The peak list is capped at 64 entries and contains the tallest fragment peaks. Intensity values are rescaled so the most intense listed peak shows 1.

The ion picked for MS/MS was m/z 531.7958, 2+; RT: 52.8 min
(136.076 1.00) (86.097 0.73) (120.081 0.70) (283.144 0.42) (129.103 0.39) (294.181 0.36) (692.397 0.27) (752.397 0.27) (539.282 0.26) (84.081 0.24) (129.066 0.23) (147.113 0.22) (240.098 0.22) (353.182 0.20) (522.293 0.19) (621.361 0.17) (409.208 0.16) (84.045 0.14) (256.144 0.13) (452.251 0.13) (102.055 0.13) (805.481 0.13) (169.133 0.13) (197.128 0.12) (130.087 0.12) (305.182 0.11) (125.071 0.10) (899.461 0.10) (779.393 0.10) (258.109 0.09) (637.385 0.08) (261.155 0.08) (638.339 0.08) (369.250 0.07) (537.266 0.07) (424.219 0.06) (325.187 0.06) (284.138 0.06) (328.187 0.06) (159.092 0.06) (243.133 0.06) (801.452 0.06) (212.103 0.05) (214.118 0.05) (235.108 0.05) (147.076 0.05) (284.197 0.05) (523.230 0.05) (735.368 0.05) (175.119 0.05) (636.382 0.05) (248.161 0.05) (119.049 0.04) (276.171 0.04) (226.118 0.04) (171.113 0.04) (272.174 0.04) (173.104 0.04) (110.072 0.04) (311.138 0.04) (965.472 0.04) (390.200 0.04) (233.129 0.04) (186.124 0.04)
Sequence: EQLAVIDFK
Probability correct: 99%
Other candidates: nothing close
Modified residues: none
Formula: C49H79N11O15
Theoretical neutral mass: 1061.5757 Da
Precursor error: +1.3 ppm
Intensity explained: 51%
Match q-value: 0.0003
Protein match: CheR methyltransferase, SAM binding domain protein (cheR, A0A0B7GXL6)
Protein positions: 24-32
Marked peaks: 147.113 y1, 294.181 y2, 409.208 y3, 522.293 y4, 621.361 y5, 692.397 y6, 805.481 y7, 258.109 b2, 129.103 y1-18, 130.087 y1-17, 276.171 y2-18, 240.098 b2-18, 353.182 b3-18, 424.219 b4-18, 102.055 a1, 171.113 int(AV), 284.197 int(LAV), 328.187 int(VID), 84.045 imm(E-18), 84.081 imm(K-17), 86.097 imm(L/I), 120.081 imm(F)

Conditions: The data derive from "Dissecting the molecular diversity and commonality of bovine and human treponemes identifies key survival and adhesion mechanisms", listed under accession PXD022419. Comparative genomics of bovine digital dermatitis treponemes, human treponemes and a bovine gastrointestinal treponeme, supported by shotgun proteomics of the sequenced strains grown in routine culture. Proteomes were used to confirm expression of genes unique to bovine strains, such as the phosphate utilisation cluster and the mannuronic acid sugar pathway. The sample: organism: Treponema phagedenis; material: cell pellet. The proteins had been digested by trypsin. The mass spectrometer was Q Exactive.